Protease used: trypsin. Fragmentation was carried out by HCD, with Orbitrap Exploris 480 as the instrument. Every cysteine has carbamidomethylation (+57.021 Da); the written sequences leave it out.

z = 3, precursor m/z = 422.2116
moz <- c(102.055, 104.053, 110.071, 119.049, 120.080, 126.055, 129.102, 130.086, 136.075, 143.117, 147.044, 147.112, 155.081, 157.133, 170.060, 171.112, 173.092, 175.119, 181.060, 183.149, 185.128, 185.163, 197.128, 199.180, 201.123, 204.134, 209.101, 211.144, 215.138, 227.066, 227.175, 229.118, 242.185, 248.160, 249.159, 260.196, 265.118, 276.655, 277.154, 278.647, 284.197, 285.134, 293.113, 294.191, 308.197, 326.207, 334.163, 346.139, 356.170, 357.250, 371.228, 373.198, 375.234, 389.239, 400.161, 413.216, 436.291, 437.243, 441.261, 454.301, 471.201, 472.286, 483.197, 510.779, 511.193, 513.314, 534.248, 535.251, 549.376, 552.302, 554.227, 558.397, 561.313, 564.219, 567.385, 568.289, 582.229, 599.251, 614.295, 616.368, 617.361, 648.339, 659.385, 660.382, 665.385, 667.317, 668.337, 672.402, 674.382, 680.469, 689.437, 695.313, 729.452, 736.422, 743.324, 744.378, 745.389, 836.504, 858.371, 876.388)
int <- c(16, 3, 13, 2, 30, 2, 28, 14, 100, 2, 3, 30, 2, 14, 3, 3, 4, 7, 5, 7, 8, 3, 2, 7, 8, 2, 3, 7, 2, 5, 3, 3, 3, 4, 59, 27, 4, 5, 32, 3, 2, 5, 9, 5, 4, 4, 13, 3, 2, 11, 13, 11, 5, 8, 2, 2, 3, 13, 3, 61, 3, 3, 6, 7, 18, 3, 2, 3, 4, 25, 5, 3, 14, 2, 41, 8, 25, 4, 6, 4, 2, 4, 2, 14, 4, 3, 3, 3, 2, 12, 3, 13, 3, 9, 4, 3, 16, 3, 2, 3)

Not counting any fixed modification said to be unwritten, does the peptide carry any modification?
Negative.

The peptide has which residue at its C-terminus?
Lysine (K)

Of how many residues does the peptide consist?
Number of residues: 10.

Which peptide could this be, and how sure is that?
1. EDFHAIYELK	99%

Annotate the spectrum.
imm Y at 136.08 | y1 at 147.11 | imm F at 120.08 | y1-H2O at 129.10 | y2 at 260.20 | y4 at 552.30 | b5-H2O at 582.23 | b4-H2O at 511.19 | a1 at 102.06 | int. AI-CO at 157.13 | y1-NH3 at 130.09 | y3-H2O at 371.23 | imm H at 110.07 | b6-H2O at 695.31 | y7²⁺ at 437.24 | int. YE at 293.11 | y6 at 736.42 | int. AI at 185.13 | y9²⁺ at 568.29 | y3 at 389.24 | y8²⁺ at 510.78 | int. FH at 285.13 | b2-H2O at 227.07 | y4²⁺ at 276.66 | y5 at 665.39 | int. YE-CO at 265.12 | y2-H2O at 242.19 | b7 at 876.39 | int. DFHA at 471.20 | int. HA at 209.10 | b7-H2O at 858.37 | int. DFH at 400.16 | int. FHA at 356.17
Likely interfering peptide: YLLPPLK (2+, m/z 422.27): b2 at 277.15 | y3 at 357.25 | y4 at 454.30 | y5 at 567.39 | y6 at 680.47